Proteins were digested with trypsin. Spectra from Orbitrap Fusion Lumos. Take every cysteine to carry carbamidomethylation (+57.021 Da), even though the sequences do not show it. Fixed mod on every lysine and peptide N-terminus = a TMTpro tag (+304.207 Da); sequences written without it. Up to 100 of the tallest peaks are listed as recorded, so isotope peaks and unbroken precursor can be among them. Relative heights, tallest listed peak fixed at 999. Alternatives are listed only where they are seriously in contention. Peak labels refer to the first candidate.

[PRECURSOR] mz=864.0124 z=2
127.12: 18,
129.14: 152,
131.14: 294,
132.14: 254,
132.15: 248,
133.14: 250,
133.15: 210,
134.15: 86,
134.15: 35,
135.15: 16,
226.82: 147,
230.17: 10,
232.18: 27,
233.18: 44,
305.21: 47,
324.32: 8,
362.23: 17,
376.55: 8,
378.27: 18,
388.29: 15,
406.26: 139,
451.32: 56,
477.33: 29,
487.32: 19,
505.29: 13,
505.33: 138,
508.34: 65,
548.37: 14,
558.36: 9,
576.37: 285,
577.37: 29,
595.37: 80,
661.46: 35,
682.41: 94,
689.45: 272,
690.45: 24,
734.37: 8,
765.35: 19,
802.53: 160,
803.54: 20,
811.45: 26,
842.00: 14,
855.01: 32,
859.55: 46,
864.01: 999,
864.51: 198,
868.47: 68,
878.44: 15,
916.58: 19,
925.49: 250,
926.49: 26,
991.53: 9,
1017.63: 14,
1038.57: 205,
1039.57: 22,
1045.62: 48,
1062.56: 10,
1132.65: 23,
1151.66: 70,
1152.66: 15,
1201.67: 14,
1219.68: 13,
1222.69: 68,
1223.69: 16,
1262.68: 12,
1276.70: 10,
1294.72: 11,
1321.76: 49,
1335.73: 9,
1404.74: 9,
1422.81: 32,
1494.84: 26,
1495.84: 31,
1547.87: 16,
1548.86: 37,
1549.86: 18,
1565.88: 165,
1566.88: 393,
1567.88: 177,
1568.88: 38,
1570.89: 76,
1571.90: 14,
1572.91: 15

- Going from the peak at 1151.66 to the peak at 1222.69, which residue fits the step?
  Gap: 71.03 | Match: alanine (A) | Residue mass: 71.04

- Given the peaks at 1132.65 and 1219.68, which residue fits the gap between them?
  The peaks are 87.03 apart, matching serine (S) with residue mass 87.03.

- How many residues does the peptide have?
  Its length is 12 residues.

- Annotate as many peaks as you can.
  451.32: y(1)+ | 508.34: y(2)+ | 595.37: y(3)+ | 682.41: y(4)+ | 811.45: y(5)+ | 868.47: y(6)+ | 925.49: y(7)+ | 1038.57: y(8)+ | 1151.66: y(9)+ | 1222.69: y(10)+ | 1321.76: y(11)+ | 406.26: b(1)+ | 505.33: b(2)+ | 576.37: b(3)+ | 689.45: b(4)+ | 802.53: b(5)+ | 859.55: b(6)+ | 916.58: b(7)+ | 1045.62: b(8)+ | 1132.65: b(9)+ | 1219.68: b(10)+ | 1276.70: b(11)+ | 487.32: b(2)-H2O+ | 558.36: b(3)-H2O+ | 1201.67: b(10)-H2O+ | 378.27: a(1)+ | 477.33: a(2)+ | 548.37: a(3)+ | 661.46: a(4)+ | 1017.63: a(8)+ | 855.01: p-H2O++ | 864.01: p++ | 305.21: intact tag | 127.12: tag reporter | 129.14: tag reporter | 131.14: tag reporter | 132.14: tag reporter | 132.15: tag reporter | 133.14: tag reporter | 133.15: tag reporter | 134.15: tag reporter | 134.15: tag reporter | 135.15: tag reporter | 577.37: b(3)+ iso1 | 690.45: b(4)+ iso1 | 803.54: b(5)+ iso1 | 864.51: p++ iso1 | 926.49: y(7)+ iso1 | 1039.57: y(8)+ iso1 | 1152.66: y(9)+ iso1 | 1223.69: y(10)+ iso1

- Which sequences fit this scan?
  TVAILGGESSGK
Match confidence: confident, 99%